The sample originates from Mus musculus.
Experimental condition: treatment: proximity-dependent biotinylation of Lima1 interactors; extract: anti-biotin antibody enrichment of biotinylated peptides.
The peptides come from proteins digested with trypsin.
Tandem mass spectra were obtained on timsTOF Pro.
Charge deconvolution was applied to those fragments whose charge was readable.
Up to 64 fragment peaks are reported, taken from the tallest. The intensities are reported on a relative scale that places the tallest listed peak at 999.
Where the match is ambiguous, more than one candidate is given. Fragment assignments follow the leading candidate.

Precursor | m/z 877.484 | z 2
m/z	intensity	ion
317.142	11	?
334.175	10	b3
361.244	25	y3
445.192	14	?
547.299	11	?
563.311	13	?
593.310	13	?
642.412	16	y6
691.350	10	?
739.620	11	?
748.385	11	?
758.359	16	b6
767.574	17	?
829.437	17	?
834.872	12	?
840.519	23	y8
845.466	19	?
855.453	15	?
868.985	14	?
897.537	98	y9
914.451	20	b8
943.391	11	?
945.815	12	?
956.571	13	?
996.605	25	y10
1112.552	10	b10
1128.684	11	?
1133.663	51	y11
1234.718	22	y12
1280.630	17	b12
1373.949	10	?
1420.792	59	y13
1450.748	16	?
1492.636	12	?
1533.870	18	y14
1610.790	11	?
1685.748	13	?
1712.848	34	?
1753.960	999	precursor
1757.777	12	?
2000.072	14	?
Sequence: GYIWTHVGPTPAITIK
Assignment confidence: high
Close rivals: none in contention
Modified residues: none
Chemical formula: C84H128N20O21
Monoisotopic mass: 1752.9563 Da
Intensity explained: 80%
Bond coverage: 10 of 15
Organism: Mus musculus
Precursor neutral mass: 1752.953 Da